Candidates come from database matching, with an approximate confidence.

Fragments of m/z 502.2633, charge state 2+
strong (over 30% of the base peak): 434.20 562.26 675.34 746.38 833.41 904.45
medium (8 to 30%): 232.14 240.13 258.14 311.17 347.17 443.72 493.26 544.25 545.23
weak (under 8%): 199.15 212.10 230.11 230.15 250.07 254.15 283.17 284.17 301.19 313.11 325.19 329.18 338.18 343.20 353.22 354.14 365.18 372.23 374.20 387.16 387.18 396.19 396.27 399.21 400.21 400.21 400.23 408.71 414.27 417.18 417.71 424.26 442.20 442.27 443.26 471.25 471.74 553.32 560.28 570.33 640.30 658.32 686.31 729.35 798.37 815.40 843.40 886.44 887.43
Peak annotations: 232.14 is y2, 347.17 is y3, 434.20 is y4, 562.26 is y5, 675.34 is y6, 338.18 is y6++, 746.38 is y7, 833.41 is y8, 904.45 is y9, 258.14 is b3, 329.18 is b4, 442.27 is b5, 570.33 is b6, 417.18 is y4-NH3, 544.25 is y5-H2O, 545.23 is y5-NH3, 658.32 is y6-NH3, 729.35 is y7-NH3, 365.18 is y7-NH3++, 815.40 is y8-H2O, 886.44 is y9-H2O, 887.43 is y9-NH3, 443.72 is y9-H2O++, 240.13 is b3-H2O, 311.17 is b4-H2O, 424.26 is b5-H2O, 230.15 is a3, 301.19 is a4, 414.27 is a5, 493.26 is precursor-H2O++, 212.10 is ASA-H2O internal, 230.11 is ASA internal
Call: VASALQSDGR
How sure: 99%
Molecular formula: C40H70N14O16; Theoretical neutral mass: 1002.5094 Da; Error: +2.6 ppm; Intensity explained: 87%; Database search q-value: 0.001; Species: Chaetomium globosum; Neutral mass: 1002.512 Da

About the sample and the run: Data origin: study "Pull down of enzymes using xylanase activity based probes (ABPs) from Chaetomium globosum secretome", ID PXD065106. Material from Chaetomium globosum was analysed. Enzyme: trypsin. The data come from timsTOF HT.